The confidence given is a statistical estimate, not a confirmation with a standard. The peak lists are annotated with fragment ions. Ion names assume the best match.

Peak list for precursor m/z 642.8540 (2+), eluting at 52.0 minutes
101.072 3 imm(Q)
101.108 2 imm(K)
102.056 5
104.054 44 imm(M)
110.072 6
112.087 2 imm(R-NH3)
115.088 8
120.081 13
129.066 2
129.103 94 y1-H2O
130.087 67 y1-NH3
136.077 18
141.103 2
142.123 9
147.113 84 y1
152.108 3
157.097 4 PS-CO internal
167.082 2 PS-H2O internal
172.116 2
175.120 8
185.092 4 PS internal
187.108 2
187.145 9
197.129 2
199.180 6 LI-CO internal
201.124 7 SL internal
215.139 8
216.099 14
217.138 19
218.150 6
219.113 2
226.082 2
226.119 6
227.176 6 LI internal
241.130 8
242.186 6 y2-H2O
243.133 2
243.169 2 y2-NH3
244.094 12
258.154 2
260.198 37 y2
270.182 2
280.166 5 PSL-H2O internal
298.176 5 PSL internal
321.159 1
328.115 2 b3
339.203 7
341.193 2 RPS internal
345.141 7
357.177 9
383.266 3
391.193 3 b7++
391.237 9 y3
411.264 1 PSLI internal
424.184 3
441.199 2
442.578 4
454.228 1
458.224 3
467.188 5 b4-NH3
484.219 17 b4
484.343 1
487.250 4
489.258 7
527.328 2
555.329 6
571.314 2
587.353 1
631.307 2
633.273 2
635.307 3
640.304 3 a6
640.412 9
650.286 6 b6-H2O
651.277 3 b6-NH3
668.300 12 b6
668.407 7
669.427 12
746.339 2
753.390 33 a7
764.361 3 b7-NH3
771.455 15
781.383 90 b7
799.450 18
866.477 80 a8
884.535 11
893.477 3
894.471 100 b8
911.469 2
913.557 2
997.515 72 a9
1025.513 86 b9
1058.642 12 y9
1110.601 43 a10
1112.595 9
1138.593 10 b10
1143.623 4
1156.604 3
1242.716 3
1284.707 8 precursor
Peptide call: (pyro)-QDTRPSLIMLK - 0.99
Mods: cyclisation to pyroglutamate on the N-terminus; Elemental formula: C56H97N15O17S; Precursor error: +2.1 ppm; Intensity explained: 74%; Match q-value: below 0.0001; Protein match: Transketolase (tkt, A0A0B7GWP7); Protein positions: 234-244; Neutral mass: 1283.693 Da; Residues whose order the peaks leave open: Q1-D2, P5-S6

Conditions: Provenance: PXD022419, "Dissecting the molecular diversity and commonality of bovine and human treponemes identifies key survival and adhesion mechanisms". The sample: material: cell pellet. The peptides result from digestion with trypsin. Which instrument? Q Exactive.